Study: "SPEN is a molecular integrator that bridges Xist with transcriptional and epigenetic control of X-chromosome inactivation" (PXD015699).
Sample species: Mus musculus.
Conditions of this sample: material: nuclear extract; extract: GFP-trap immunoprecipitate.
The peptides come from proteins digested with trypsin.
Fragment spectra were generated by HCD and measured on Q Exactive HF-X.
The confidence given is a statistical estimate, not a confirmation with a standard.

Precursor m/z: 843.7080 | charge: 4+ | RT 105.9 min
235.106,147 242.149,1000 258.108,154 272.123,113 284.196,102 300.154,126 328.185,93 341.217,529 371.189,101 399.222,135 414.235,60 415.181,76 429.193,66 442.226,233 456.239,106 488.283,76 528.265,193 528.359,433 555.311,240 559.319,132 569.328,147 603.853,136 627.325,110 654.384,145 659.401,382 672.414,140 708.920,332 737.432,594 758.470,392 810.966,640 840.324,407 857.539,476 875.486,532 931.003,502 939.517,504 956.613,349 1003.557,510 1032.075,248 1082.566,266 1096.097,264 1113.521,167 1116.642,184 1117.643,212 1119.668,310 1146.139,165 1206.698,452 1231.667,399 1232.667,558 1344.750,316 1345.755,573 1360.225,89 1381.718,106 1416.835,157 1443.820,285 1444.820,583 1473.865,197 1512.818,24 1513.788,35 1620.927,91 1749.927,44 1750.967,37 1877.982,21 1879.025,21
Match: GLIDGVVEADLVEALQEFGPISYVVVMPKKR (0.90)
Elemental formula: C154H251N37O45S
Monoisotopic mass: 3370.8211 Da
Precursor mass error: -5.4 ppm
Intensity explained: 60%
Backbone bonds with an ion: 20 of 30
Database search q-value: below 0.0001
Protein match: Heterogeneous nuclear ribonucleoprotein L (Hnrnpl, Q8R081)
Position in protein: 105-135
Neutral mass: 3370.803 Da
Order not fixed by the main ion series: G1-I3, E8-L11, E13-A14, P20-I21, P28-R31
Peak identities: 528.36 (y4); 659.40 (y5); 758.47 (y6); 857.54 (y7); 956.61 (y8); 1119.67 (y9); 1206.70 (y10); 603.85 (y10²⁺); 1416.84 (y12); 708.92 (y12²⁺); 1473.87 (y13); 737.43 (y13²⁺); 1620.93 (y14); 810.97 (y14²⁺); 875.49 (y15²⁺); 939.52 (y16²⁺); 1096.10 (y19²⁺); 284.20 (b3); 399.22 (b4); 456.24 (b5); 555.31 (b6); 654.38 (b7); 1082.57 (b11); 1381.72 (b14); 931.00 (y16-NH3²⁺); 242.15 (int(LQ)); 258.11 (int(QE)); 272.12 (int(DGV)); 300.15 (int(VEA)); 328.19 (int(VVE)); 371.19 (int(LQE)); 415.18 (int(VEAD)); 442.23 (int(EALQ))